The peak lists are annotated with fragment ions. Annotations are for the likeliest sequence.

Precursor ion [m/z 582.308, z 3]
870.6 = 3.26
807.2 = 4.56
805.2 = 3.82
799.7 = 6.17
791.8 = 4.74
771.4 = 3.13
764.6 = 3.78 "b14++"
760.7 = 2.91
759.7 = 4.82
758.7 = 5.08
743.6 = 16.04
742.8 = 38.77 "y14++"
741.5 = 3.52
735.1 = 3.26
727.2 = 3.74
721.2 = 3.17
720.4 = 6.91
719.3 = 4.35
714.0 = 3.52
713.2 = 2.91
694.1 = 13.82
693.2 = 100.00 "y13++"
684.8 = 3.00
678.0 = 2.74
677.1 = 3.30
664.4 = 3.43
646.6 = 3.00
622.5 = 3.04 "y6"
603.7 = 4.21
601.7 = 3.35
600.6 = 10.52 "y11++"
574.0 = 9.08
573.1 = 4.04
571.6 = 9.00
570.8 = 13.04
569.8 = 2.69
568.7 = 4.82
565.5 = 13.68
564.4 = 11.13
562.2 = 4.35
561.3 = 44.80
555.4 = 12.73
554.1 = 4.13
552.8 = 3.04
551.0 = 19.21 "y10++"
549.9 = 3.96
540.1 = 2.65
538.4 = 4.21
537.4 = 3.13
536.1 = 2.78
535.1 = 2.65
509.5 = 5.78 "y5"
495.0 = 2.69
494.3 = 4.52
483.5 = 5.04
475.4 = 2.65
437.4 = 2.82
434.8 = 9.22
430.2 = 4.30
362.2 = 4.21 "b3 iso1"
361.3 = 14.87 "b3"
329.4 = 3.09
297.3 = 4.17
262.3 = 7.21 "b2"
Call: M[Oxidation]NVGQVLEVHLGYAAK - high, 99%
Mods: oxidation on M1 | Calculated mass: 1743.8978 Da | Matched intensity: 40% | Backbone bonds with an ion: 7 of 15

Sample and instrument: The proteins had been digested by trypsin. Expect fragment mass errors of up to 0.5 m/z.